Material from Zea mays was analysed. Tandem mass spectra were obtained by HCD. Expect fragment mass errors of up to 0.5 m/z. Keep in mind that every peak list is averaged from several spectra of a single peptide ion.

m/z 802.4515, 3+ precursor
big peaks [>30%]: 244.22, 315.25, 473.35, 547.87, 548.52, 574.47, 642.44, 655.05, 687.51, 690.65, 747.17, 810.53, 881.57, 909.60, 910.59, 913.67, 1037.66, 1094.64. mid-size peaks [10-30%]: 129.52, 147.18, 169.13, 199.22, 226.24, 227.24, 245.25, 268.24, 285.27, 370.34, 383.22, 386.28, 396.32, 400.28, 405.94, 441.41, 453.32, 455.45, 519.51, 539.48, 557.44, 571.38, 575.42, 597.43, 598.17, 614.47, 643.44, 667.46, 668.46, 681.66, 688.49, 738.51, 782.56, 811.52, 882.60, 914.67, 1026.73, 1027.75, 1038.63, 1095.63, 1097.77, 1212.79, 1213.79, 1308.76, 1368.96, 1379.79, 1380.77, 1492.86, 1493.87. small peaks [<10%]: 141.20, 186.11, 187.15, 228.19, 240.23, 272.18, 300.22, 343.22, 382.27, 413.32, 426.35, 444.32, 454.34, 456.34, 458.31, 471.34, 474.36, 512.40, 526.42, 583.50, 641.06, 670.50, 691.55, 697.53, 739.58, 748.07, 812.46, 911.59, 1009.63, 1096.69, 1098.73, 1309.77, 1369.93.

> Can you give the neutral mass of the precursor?
2404.333 Da; that is (m/z − 1.00728) times 3.

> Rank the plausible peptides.
DADRLAPAVQGVDALIILTSAAPK
Confidence in the match: 99%

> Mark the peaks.
* 147.18 = y1+
* 169.13 = b2-H2O+
* 226.24 = y2-H2O+
* 244.22 = y2+
* 315.25 = y3+
* 370.34 = b7++
* 386.28 = y4+
* 405.94 = b8++
* 455.45 = b9++
* 458.31 = b4+
* 473.35 = y5+
* 474.36 = y5+ M+1
* 519.51 = b10++
* 547.87 = b11++
* 571.38 = b5+
* 574.47 = y6+
* 575.42 = y6+ M+1
* 597.43 = b12++
* 642.44 = b6+
* 643.44 = b6+ M+1
* 655.05 = b13++
* 670.50 = y7-NH3+
* 681.66 = b14-H2O++
* 687.51 = y7+
* 688.49 = y7+ M+1
* 690.65 = b14++
* 747.17 = b15++
* 810.53 = b8+
* 811.52 = b8+ M+1
* 881.57 = a9+
* 909.60 = b9+
* 910.59 = b9+ M+1
* 913.67 = y9+
* 914.67 = y9+ M+1
* 1026.73 = y10+
* 1027.75 = y10+ M+1
* 1037.66 = b10+
* 1038.63 = b10+ M+1
* 1094.64 = b11+
* 1095.63 = b11+ M+1
* 1097.77 = y11+
* 1098.73 = y11+ M+1
* 1212.79 = y12+
* 1213.79 = y12+ M+1
* 1308.76 = b13+
* 1309.77 = b13+ M+1
* 1368.96 = y14+
* 1369.93 = y14+ M+1
* 1379.79 = b14+
* 1380.77 = b14+ M+1
* 1492.86 = b15+
* 1493.87 = b15+ M+1

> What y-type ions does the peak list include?
y1, y2, y3, y4, y5, y6, y7, y9, y10, y11, y12 and y14.

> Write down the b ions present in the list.
b4, b5, b6, b7, b8, b9, b10, b11, b12, b13, b14 and b15.

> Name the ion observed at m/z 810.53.
Identity of m/z 810.53: b8+ - the first 8 residues (DADRLAPA), charge 1+.